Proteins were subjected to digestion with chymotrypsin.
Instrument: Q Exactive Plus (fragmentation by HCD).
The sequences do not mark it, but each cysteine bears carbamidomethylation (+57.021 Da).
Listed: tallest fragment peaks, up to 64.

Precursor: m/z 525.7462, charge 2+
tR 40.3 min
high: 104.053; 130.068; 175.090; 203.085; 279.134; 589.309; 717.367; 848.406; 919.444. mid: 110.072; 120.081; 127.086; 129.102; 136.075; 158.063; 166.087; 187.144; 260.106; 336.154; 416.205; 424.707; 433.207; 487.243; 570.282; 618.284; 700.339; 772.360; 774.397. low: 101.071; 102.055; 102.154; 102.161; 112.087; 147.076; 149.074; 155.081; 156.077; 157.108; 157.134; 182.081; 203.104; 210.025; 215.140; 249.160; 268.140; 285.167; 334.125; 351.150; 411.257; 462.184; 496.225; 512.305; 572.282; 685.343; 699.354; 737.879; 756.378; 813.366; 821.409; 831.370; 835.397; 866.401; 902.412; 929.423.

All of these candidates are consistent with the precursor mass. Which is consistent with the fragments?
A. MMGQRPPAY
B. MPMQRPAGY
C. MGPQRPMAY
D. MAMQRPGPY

Option D: MAMQRPGPY.

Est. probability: 0.99
Ion assignments: y1 +Y (182.081), y2 +P (279.134), y3 +G (336.154), y4 +P (433.207), y5 +R (589.309), y6 +Q (717.367), y7 +M (848.406), y7^2+ (424.707), y8 +A (919.444), b2 +MA (203.085), b3 +M (334.125), b4 +Q (462.184), b5 +R (618.284), b7 +PG (772.360), y5-NH3 (572.282), y6-NH3 (700.339), y8-NH3 (902.412), a2 (175.090), internal PG-CO (127.086), internal PG (155.081), internal MQ (260.106), internal QR (285.167), internal MQR (416.205), internal AMQR (487.243), imm(Q) (101.071), imm(M) (104.053), imm(R-NH3) (112.087), imm(Y) (136.075)